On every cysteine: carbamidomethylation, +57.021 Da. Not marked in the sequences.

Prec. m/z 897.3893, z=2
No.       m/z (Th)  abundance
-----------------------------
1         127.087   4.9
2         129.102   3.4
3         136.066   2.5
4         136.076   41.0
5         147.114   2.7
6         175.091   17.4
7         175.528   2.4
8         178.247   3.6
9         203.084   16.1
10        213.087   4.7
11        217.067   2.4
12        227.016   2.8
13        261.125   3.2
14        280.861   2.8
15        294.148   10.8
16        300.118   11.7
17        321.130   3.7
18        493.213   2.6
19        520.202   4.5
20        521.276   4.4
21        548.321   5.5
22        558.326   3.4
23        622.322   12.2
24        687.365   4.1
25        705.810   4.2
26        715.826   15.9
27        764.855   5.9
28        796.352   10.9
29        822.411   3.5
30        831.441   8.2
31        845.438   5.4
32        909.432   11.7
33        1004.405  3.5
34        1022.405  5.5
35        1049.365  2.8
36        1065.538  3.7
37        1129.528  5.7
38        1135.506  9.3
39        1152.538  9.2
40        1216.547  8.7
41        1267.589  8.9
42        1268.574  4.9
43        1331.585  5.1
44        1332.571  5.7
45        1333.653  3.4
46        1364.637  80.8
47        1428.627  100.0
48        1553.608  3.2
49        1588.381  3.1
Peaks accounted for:
y1	147.114
y2	294.148
y5	521.276
y6	622.322
y8	822.411
y9	909.432
y11	1129.528
y12	1216.547
y13	1331.585
y14	1428.627
y15(2+)	796.352
b2	203.084
y1-H2O	129.102
y6-CH4SO	558.326
y7-CH4SO	687.365
y9-CH4SO	845.438
y13-CH4SO	1267.589
y14-CH4SO	1364.637
y14-H2O(2+)	705.810
a2	175.091
internal PN(+0.98)	213.087
internal YP	261.125
internal PN(+0.98)S	300.118
internal PN(+0.98)SGY	520.202
immonium Y	136.076
What it could be:
* AMYPN(+0.98)SGYSAETGGIM(+15.99)K	confident
PTMs: deamidation on N5 and oxidation on M16 | Elemental formula: C76H116N18O28S2 | Bond coverage: 11 of 16 | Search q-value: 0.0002 | Taxon: Trichoplusia ni | Neutral mass: 1792.764 Da | Stretches of unproven order: A1-M2, G7-Y8, A10-E11, G13-I15

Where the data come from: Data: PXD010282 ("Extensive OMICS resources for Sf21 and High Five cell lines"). The study covers Spodoptera frugiperda and Trichoplusia ni. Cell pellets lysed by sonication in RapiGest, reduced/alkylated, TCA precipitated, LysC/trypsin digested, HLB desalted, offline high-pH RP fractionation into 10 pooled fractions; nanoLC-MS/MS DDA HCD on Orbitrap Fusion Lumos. Experimental condition: strain: High Five; material: cells; extract: tryptic peptides, high pH reversed-phase prefractionated; method: MaxQuant Andromeda peak list, HCD FTMS. Protein cleavage by trypsin. Note that fragments of known charge are reported as if singly charged.